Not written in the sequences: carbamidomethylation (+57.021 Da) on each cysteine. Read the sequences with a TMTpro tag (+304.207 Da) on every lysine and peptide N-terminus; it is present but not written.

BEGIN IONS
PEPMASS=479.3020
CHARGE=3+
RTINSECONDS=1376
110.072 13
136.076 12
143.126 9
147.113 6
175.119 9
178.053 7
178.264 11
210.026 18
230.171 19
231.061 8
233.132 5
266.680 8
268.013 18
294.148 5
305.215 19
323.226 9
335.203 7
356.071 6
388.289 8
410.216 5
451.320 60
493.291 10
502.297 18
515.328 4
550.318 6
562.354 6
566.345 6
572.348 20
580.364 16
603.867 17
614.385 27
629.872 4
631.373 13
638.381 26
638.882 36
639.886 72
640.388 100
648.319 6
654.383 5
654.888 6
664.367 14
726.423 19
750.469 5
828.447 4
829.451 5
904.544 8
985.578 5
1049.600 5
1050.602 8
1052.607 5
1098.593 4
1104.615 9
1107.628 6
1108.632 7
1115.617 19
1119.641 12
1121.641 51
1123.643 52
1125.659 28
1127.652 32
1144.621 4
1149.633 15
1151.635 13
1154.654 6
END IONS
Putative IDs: {"ARGPGLEK": "high, 98%"}
Matched intensity: 19%; Backbone bonds with an ion: 4 of 7; Source protein: Filamin-A (Flna, Q8BTM8); Residues: 677-684; Residues the ladder does not order: A1-R2, G3-P4, G5-L6
Ions assigned: {"451.32": "y1+", "572.35": "b3-NH3+", "305.22": "tag ion", "726.42": "b5-NH3+", "580.36": "y2+", "493.29": "b7++", "904.54": "y6+", "266.68": "b2++", "335.20": "b4-NH3++", "562.35": "y2-H2O+", "750.47": "y4+", "985.58": "b7+", "515.33": "b2-NH3+"}

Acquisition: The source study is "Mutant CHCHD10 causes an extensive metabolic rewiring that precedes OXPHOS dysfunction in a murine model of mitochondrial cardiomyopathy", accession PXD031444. Source species: Mus musculus. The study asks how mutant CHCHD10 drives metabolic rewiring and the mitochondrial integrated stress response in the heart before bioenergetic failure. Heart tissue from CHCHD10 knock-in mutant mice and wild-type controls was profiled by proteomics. Conditions of this sample: material: heart. The digesting enzyme was trypsin. Precursors were fragmented using HCD; instrument: Orbitrap Fusion Lumos.